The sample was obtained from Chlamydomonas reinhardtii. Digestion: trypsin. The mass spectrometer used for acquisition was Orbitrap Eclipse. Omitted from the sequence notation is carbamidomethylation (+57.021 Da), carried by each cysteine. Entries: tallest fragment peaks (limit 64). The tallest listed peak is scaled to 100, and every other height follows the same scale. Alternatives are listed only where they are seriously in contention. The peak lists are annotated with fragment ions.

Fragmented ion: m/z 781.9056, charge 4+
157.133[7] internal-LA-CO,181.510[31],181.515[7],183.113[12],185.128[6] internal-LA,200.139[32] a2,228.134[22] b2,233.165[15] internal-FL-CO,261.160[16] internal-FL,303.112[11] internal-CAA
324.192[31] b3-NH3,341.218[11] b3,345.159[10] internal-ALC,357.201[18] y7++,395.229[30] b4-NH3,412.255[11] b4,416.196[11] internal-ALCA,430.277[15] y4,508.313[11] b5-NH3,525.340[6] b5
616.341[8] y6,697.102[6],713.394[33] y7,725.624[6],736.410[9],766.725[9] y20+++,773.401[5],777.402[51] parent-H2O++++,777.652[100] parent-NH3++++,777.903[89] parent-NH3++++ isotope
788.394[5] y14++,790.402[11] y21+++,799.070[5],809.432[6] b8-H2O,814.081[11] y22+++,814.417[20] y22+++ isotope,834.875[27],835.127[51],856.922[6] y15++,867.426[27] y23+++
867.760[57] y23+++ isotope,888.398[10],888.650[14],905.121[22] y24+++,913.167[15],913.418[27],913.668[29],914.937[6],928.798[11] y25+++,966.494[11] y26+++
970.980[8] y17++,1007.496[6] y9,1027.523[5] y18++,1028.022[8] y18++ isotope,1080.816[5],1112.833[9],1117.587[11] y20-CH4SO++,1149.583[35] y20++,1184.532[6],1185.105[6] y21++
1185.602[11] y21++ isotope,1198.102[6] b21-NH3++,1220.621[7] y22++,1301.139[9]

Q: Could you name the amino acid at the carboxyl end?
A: R (arginine).

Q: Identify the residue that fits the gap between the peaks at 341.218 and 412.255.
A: Observed difference: 71.037. Matching residue: alanine (A). Residue mass: 71.037.

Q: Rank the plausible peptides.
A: QVLALCAAPFLLDHPKVEDM[+15.9949]FPADAIAR, probability 99%

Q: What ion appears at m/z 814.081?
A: The peak at m/z 814.081 is the ion y22+++, which here means the last 22 residues (AAPFLLDHPKVEDMFPADAIAR), charge 3+.

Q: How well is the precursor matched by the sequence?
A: Calculation gives m/z 781.9044, hence an error of +1.5 ppm.

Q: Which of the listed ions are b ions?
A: b2, b3, b4 and b5.